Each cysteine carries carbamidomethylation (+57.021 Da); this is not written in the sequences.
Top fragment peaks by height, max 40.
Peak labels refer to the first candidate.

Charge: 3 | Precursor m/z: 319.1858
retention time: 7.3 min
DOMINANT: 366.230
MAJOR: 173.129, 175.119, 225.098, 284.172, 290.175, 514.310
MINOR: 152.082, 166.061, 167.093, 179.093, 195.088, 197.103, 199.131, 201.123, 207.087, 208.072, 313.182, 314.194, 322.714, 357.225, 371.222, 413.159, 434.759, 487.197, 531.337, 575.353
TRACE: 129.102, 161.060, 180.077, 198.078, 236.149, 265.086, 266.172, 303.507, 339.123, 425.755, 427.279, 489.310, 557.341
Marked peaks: y6++ = 366.23 | y7+++ = 290.18 | b2+ = 225.10 | int. SL-CO = 173.13 | y1+ = 175.12 | y4-NH3+ = 514.31 | a2+ = 197.10 | y5++ = 322.71 | y6-H2O++ = 357.23 | y4+ = 531.34 | precursor-H2O+++ = 313.18 | int. SL = 201.12 | y2-NH3+ = 314.19 | y7++ = 434.76 | b2-H2O+ = 207.09 | y3-NH3+ = 427.28 | y4++ = 266.17 | y7-H2O++ = 425.76
Best candidate: SHSLSIRR - secure, 99%
Mods: none
Formula: C39H70N16O12
Calculated mass: 954.5359 Da
Intensity explained: 71%
Cleavages seen: 5 of 7
Taxon: Mus musculus
Residues the ladder does not order: S5-R7

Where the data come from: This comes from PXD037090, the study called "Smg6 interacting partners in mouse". The sample originates from Mus musculus. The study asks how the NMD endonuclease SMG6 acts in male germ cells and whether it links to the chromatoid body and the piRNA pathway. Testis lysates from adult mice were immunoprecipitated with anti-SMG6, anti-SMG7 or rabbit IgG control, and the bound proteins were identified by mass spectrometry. Recorded for this sample: material: testis lysate; treatment: control immunoprecipitation with rabbit IgG. Peptides were produced with trypsin as the protease. MS2 spectra: HCD, acquired on LTQ Orbitrap Elite.